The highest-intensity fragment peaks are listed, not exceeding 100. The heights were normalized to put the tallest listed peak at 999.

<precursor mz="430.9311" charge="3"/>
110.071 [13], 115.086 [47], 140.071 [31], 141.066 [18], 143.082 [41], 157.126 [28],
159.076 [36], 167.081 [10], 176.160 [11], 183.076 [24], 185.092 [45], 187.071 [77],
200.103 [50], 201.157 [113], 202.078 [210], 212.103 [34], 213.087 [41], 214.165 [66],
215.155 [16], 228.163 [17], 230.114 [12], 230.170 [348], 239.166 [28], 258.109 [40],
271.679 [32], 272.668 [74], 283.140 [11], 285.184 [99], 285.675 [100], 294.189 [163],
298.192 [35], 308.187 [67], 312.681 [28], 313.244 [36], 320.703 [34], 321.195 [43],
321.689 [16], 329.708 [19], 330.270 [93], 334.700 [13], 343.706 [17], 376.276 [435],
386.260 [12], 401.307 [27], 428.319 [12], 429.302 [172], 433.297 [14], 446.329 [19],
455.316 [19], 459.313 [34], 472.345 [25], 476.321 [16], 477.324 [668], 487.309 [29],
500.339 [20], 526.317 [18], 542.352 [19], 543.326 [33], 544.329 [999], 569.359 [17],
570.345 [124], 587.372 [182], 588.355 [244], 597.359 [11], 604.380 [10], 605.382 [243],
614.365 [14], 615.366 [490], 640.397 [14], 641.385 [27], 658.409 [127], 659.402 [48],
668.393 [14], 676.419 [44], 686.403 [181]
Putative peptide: K[TMT6plex]ADAAQTK[TMT6plex] - strong
Error: +0.4 ppm
Intensity explained: 77%
Measured neutral mass: 1289.771 Da
Residues the ladder does not order: K1-A2
What each peak is: 376.276 y1; 477.324 y2; 239.166 y2^2+; 605.382 y3; 676.419 y4; 429.302 b2; 215.155 b2^2+; 544.329 b3; 272.668 b3^2+; 615.366 b4; 308.187 b4^2+; 686.403 b5; 343.706 b5^2+; 459.313 y2-H2O; 587.372 y3-H2O; 588.355 y3-NH3; 294.189 y3-H2O^2+; 658.409 y4-H2O; 329.708 y4-H2O^2+; 526.317 b3-H2O; 597.359 b4-H2O; 668.393 b5-H2O; 334.700 b5-H2O^2+; 330.270 a1; 401.307 a2; 115.086 int(AA-CO); 143.082 int(AA); 159.076 int(AD-CO); 187.071 int(AD); 200.103 int(AQ); 212.103 int(QT-H2O); 230.114 int(QT); 258.109 int(ADA); 230.170 intact tag

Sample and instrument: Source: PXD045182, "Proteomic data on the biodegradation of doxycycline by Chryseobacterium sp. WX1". The sample was prepared from Chryseobacterium sp. P567. Conditions of this sample: strain: WX1; material: cells; time: 24 h; medium: doxycycline degradation medium. Digestion: trypsin. MS/MS on Orbitrap Exploris 480, fragmentation by HCD.